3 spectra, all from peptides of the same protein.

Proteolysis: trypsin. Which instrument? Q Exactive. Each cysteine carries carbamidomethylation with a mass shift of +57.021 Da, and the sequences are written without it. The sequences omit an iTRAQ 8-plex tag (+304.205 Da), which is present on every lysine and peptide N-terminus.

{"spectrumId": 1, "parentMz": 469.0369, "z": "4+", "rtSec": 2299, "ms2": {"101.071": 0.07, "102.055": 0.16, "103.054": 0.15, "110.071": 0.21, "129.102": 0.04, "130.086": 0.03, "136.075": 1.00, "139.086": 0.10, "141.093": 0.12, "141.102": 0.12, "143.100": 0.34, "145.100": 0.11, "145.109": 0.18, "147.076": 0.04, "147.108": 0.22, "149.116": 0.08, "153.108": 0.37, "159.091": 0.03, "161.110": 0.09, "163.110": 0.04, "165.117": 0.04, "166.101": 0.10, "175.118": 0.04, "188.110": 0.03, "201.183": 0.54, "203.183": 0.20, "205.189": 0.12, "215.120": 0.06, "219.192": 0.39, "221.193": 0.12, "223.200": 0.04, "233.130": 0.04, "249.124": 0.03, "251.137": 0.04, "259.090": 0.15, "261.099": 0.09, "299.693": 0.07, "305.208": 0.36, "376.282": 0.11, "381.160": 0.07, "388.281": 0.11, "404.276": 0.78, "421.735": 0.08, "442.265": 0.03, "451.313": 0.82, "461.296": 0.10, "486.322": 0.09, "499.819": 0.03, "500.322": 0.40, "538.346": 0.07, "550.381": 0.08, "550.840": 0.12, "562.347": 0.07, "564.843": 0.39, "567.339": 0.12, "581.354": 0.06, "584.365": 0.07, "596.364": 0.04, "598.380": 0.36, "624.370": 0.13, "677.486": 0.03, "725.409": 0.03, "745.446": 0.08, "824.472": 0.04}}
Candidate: VYKEFFK (99%)
Marked peaks: 451.31 (y1); 598.38 (y2); 299.69 (y2 2+); 745.45 (y3); 404.28 (b1); 567.34 (b2); 500.32 (b3 2+); 564.84 (b4 2+); 581.35 (y2-NH3); 376.28 (a1); 562.35 (internal-KE); 596.36 (internal-YK); 725.41 (internal-YKE); 102.06 (immonium E); 136.08 (immonium Y); 305.21 (tag ion)

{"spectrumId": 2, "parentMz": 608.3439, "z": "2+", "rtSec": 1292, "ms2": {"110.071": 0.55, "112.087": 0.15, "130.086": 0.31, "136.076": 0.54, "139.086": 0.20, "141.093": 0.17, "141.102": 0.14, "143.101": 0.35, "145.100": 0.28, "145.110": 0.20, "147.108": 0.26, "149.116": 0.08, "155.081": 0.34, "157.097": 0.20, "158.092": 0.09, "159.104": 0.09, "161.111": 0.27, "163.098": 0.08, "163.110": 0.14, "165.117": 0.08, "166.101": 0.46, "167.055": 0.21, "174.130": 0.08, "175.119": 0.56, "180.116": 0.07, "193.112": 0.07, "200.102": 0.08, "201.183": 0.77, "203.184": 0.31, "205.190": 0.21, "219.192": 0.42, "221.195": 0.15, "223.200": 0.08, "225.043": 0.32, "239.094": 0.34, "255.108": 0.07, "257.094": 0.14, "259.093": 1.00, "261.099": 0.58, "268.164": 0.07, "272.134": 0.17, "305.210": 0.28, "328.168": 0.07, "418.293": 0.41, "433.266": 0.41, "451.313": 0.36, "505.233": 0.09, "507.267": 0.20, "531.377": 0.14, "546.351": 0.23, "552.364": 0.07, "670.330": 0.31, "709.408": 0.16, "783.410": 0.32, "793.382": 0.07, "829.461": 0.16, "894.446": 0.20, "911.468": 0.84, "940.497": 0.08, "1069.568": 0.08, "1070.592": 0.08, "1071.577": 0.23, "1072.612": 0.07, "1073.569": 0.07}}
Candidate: QLYFANR (90%)
Marked peaks: 175.12 (y1); 507.27 (y4); 670.33 (y5); 783.41 (y6); 433.27 (b1); 546.35 (b2); 709.41 (b3); 158.09 (y1-NH3); 272.13 (y2-NH3); 112.09 (immonium R-NH3); 136.08 (immonium Y); 305.21 (tag ion)

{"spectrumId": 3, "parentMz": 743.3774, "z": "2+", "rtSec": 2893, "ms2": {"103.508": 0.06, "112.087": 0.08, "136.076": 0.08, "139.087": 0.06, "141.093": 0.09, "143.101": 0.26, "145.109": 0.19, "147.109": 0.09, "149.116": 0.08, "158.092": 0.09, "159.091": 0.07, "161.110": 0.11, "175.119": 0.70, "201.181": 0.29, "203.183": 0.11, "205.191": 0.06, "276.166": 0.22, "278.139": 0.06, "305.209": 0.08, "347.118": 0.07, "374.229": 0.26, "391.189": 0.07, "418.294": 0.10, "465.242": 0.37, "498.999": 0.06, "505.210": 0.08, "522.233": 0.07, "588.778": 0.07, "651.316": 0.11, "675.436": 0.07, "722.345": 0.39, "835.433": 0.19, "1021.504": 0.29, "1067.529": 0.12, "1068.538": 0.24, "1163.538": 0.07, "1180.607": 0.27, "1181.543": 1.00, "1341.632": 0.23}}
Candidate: CWISIMSER (99%)
Marked peaks: 175.12 (y1); 391.19 (y3); 522.23 (y4); 722.35 (y6); 835.43 (y7); 1021.50 (y8); 465.24 (b1); 651.32 (b2); 158.09 (y1-NH3); 505.21 (y4-NH3); 112.09 (immonium R-NH3); 159.09 (immonium W); 305.21 (tag ion)

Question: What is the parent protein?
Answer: Annexin (A0A9E8JZ64).

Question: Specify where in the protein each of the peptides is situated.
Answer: VYKEFFK (144-150), CWISIMSER (210-218), QLYFANR (265-271).

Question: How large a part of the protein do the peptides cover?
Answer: 7% of the protein: 23 of 337 residues.